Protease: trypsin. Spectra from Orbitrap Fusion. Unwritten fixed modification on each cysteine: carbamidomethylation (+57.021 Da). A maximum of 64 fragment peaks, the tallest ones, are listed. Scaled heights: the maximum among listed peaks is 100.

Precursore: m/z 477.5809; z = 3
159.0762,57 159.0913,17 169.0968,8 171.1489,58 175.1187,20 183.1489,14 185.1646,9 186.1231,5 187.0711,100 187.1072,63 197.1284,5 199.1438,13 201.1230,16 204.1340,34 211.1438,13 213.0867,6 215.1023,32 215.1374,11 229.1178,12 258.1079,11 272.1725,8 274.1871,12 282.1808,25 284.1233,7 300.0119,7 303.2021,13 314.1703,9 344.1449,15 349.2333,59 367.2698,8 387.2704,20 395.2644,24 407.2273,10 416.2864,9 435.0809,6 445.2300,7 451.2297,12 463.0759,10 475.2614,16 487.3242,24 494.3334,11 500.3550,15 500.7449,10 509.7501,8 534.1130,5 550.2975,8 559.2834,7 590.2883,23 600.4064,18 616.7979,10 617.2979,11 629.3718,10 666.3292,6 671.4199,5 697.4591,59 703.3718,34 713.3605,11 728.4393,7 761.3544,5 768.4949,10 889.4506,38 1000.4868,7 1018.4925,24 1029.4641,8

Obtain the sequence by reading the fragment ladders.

Precursor: m/z 477.5809; charge: 3+; neutral mass: 1429.721 Da.

Series: y; read from: C-terminus; start: water plus a proton (19.018):
y2 204.1340: +185.1162 = a gap consistent with G + K
y4 475.2614: +271.1274 = a gap consistent with D + R
y5 590.2883: +115.0269 = D
y6 703.3718: +113.0835 = L/I
y7 889.4506: +186.0788 = W
y8 1018.4925: +129.0419 = E
Gap from the last y ion to MH+: 412.24 = an unresolved gap

b series read N-terminus first; origin at a proton (1.007):
b2 199.1438: +198.1365 = possibly V + V
b3 314.1703: +115.0265 = D

b 314.1703 plus y 1018.4925 differs from the neutral mass plus two protons by 99.07 = V

These singly charged ions give only part of the sequence: <gap 198.1365>DVEWLD<gap 271.1274><gap 185.1162>. Each L may be isoleucine.

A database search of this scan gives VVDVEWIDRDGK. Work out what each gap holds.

VV weighs 198.137, for the gap of 198.1365.
RD weighs 271.128, for the gap of 271.1274.
GK weighs 185.116, for the gap of 185.1162.
Peptide mass: 1429.720 Da (calculated).

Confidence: firm
Matched peaks: immonium W 159.0913; a2 171.1489; y2-H2O 186.1231; y2-NH3 187.1072; b2 199.1438; y2 204.1340; b3 314.1703; int(DVE) 344.1449; y7 2+ 445.2300; y4 475.2614; y8-H2O 2+ 500.7449; y8 2+ 509.7501; y9 2+ 559.2834; y5 590.2883; y10 2+ 616.7979; y10 2+ isotope 617.2979; y11 2+ 666.3292; y6 703.3718; y7 889.4506; y8-H2O 1000.4868; y8 1018.4925
Probable second peptide in the scan: DAAPLALVGK [z=2] - b2 187.0711; b3 258.1079; y3 303.2021; y4 416.2864; y5 487.3242; y6 600.4064; y7 697.4591; y8 768.4949